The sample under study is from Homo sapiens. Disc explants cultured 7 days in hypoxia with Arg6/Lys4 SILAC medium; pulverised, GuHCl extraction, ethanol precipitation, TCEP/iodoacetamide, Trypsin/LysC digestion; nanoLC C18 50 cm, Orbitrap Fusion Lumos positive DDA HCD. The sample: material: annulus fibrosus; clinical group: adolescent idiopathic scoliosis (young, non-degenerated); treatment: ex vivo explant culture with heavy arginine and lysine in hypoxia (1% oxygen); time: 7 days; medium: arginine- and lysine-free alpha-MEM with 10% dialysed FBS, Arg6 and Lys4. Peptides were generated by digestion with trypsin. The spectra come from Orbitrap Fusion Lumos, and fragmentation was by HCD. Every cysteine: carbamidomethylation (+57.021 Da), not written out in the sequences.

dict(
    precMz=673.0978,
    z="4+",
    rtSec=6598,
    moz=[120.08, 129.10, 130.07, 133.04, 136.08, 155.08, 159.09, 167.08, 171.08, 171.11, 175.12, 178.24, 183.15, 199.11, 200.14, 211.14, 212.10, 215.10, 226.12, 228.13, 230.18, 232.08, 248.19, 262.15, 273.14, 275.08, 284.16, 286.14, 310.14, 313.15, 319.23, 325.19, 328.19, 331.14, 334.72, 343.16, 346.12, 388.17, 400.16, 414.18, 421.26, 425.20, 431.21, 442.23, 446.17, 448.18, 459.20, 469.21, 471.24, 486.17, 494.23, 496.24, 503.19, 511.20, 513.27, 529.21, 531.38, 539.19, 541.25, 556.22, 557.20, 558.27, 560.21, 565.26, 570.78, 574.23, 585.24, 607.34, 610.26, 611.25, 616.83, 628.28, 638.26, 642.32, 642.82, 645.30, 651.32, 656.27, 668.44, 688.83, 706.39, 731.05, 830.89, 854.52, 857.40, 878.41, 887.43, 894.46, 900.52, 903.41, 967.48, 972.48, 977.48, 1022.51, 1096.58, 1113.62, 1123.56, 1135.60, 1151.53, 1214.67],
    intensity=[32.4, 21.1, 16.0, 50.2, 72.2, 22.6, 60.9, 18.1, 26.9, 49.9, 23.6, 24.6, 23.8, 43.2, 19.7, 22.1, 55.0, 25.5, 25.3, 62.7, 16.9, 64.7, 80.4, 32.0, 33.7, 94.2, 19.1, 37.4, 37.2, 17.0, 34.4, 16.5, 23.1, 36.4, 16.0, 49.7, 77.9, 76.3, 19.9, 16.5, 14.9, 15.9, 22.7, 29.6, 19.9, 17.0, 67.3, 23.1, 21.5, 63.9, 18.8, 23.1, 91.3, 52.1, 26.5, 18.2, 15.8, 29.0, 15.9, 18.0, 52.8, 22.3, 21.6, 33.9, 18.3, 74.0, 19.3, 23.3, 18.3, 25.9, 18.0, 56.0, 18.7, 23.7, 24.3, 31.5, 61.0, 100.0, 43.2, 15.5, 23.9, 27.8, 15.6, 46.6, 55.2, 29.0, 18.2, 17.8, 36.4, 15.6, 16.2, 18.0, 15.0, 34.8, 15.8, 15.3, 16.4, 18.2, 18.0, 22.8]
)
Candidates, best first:
1. TPNWPDR[Label:13C(6)]DYPAGVTCVWHIVAPK[Label:2H(4)], 0.99
Elemental formula: C117[13C]6H175[2H]4N33O33S | Calculated mass: 2688.3516 Da | Precursor error: +3.9 ppm | Share of listed intensity explained: 20% | Backbone bonds with an ion: 12 of 22 | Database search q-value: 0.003 | Protein's organism: Homo sapiens
Fragment ions:
C(cam) immonium: 133.04
Y immonium: 136.08
W immonium: 159.09
a2: 171.11
b2: 199.11
y2-H2O: 230.18
y2: 248.19
b3: 313.15
y3: 319.23
y6++: 334.72
y5: 531.38
y6: 668.44
b12++: 688.83
y19+++: 731.05
y7: 854.52
y9: 1113.62
b9: 1151.53
y10: 1214.67